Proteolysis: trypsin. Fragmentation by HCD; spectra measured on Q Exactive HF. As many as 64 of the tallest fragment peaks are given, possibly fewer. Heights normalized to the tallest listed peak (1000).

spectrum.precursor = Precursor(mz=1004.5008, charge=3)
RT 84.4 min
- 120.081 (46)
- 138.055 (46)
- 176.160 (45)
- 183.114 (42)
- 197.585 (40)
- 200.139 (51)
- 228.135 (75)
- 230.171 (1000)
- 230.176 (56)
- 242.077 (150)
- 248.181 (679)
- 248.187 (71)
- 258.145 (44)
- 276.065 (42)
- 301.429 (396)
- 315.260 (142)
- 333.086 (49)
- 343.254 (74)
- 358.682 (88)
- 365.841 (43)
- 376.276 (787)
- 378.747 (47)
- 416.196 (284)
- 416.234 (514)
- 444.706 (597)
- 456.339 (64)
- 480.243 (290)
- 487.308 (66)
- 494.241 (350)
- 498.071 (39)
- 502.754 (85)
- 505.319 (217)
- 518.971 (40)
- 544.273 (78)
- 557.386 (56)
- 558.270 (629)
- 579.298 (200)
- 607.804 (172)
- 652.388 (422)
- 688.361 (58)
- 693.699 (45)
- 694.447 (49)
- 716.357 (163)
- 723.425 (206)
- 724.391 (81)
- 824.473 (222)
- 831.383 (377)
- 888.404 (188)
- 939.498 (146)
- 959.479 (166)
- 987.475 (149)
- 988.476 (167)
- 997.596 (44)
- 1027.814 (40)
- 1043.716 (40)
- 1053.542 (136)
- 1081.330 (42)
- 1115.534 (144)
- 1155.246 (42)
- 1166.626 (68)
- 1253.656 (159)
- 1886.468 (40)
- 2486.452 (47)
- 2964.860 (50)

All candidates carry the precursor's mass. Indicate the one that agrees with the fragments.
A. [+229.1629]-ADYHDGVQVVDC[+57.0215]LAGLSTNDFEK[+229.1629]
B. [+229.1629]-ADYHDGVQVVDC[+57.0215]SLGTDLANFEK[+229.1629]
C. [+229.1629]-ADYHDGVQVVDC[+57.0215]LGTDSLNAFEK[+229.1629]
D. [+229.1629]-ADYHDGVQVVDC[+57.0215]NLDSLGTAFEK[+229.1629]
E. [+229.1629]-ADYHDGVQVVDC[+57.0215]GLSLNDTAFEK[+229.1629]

E, [+229.1629]-ADYHDGVQVVDC[+57.0215]GLSLNDTAFEK[+229.1629]. b and y ions matched: 16 for A, 17 for B, 18 for C, 18 for D and 22 for E.

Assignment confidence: 0.99
Explained peaks: 376.276 is y1 | 505.319 is y2 | 652.388 is y3 | 723.425 is y4 | 824.473 is y5 | 939.498 is y6 | 1053.542 is y7 | 1166.626 is y8 | 1253.656 is y9 | 416.234 is b2 | 579.298 is b3 | 716.357 is b4 | 358.682 is b4^2 | 831.383 is b5 | 416.196 is b5^2 | 888.404 is b6 | 444.706 is b6^2 | 987.475 is b7 | 494.241 is b7^2 | 1115.534 is b8 | 558.270 is b8^2 | 607.804 is b9^2 | 487.308 is y2-H2O | 688.361 is a4 | 959.479 is a7 | 200.139 is int(VQ-CO) | 228.135 is int(VQ) | 258.145 is int(GLS) | 276.065 is int(DC[+57.0215]) | 333.086 is int(DC[+57.0215]G) | 120.081 is immonium F | 230.171 is whole tag | 988.476 is b7 isotope